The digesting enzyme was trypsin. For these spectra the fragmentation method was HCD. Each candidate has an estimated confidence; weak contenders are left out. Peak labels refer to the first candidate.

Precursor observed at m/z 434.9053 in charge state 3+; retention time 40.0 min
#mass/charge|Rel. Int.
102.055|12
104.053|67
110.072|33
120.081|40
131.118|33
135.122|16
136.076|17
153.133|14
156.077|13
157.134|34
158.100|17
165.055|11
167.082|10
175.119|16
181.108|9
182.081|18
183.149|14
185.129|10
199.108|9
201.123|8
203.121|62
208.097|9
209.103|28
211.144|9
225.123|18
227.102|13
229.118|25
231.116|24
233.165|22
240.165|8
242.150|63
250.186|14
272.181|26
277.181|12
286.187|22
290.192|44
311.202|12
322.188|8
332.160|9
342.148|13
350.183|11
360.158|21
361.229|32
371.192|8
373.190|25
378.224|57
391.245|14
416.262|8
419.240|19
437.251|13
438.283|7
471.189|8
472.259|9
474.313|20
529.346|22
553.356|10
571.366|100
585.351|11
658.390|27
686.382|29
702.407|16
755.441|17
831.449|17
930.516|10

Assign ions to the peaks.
{"y1 +K[Label:13C(6)]": 153.133, "y2 +H": 290.192, "y3 +A": 361.229, "y4 +L": 474.313, "y5 +P": 571.366, "y5++": 286.187, "y6 +M": 702.407, "y7 +E": 831.449, "y8 +V": 930.516, "b2 +LQ": 242.150, "b3 +M": 373.190, "b4 +V": 472.259, "y1-H2O": 135.122, "y2-H2O": 272.181, "b2-NH3": 225.123, "internal LAH": 322.188, "internal MVE-H2O": 342.148, "internal MVE": 360.158, "internal PLAH": 419.240, "immonium E": 102.055, "immonium M": 104.053, "immonium H": 110.072}

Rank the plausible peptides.
LQMVEMPLAHK[Label:13C(6)] (very strong, 99%)

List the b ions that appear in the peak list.
b2, b3 and b4.